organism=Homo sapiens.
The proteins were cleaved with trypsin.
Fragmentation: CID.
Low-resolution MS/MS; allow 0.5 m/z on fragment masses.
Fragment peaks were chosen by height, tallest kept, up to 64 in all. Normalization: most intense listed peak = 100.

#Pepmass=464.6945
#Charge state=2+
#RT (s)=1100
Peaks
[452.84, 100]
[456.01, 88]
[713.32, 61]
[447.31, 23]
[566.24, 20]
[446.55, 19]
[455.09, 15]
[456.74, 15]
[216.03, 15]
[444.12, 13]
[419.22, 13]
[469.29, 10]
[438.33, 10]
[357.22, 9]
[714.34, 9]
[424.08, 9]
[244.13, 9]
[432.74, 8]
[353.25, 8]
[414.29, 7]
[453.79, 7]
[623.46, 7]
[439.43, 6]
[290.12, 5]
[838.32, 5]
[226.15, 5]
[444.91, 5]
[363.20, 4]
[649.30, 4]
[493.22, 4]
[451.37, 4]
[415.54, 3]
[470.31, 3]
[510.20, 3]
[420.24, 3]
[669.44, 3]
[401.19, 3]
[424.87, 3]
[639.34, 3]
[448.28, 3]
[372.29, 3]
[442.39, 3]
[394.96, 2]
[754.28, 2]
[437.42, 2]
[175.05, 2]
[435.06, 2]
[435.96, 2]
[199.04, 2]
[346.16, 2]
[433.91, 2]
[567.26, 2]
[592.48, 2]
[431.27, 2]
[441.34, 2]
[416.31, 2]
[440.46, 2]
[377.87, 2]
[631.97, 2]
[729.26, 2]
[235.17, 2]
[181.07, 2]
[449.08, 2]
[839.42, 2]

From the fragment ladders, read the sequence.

The precursor at m/z 464.6945 with charge 2+ has a neutral mass of 927.374 Da.

The y-ion series, read from the C-terminus, with a start of 19.018 (water plus a proton):
y1 175.05: +156.03 = R
y2 290.12: +115.07 = D
y3 419.22: +129.10 = E
y4 566.24: +147.02 = a gap consistent with F, or M(+15.99)
y5 713.32: +147.08 = F
Subtracting the last y ion from MH+: 215.06 = a gap consistent with K/Q + S, or N + T

Start at 1.007 (a proton) and follow the b series from the N-terminus:
b2 216.03: +215.02 = a gap consistent with K/Q + S, or N + T
b3 363.20: +147.17 = F
b4 510.20: +147.00 = a gap consistent with F, or M(+15.99)
b5 639.34: +129.14 = E
b6 754.28: +114.94 = D
Interval from the last b ion to the full peptide (MH+ less H2O): 156.09 = R

Together the steps give [215.02]F[147.00]EDR, with each open stretch written as its mass.

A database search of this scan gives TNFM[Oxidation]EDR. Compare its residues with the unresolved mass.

215.02 Da is TN, whose residues add up to 215.091.
147.00 Da is M[Oxidation], whose residues add up to 147.035.
The whole peptide comes to 927.376 Da, against 927.374 measured.

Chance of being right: 99%
Fragment annotation: 456.01 (precursor-H2O^2+); 713.32 (y5); 566.24 (y4); 216.03 (b2); 419.22 (y3); 357.22 (y5^2+); 714.34 (y5 13C); 290.12 (y2); 363.20 (b3); 493.22 (b4-NH3); 510.20 (b4); 420.24 (y3 13C); 401.19 (y3-H2O); 639.34 (b5); 754.28 (b6); 175.05 (y1); 199.04 (b2-NH3); 346.16 (b3-NH3); 567.26 (y4 13C)